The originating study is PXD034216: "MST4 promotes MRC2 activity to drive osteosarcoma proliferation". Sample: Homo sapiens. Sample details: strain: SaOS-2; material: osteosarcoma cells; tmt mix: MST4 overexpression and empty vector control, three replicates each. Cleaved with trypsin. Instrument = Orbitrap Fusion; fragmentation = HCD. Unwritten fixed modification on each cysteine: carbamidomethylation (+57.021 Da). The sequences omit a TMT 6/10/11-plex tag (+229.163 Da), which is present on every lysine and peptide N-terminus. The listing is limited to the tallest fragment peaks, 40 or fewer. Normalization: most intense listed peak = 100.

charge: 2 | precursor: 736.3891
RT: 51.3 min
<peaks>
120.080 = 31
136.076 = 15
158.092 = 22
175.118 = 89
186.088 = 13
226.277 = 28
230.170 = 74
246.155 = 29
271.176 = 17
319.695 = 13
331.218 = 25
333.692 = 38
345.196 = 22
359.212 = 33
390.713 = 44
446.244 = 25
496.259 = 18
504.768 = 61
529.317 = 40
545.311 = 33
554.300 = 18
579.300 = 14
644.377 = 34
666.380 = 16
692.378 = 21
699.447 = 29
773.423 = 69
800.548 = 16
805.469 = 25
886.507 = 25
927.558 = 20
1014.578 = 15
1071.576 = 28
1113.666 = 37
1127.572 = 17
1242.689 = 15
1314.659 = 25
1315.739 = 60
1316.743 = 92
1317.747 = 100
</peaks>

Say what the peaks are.
175.118,y1 +R
246.155,y2 +A
1127.572,y9
345.196,b1 +D
579.300,b3 +FS
692.378,b4 +L
805.469,b5 +L
158.092,y1-NH3
120.080,imm(F)
136.076,imm(Y)
230.170,cleaved tag

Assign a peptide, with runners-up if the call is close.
{"DFSLLYEEAR": 0.90}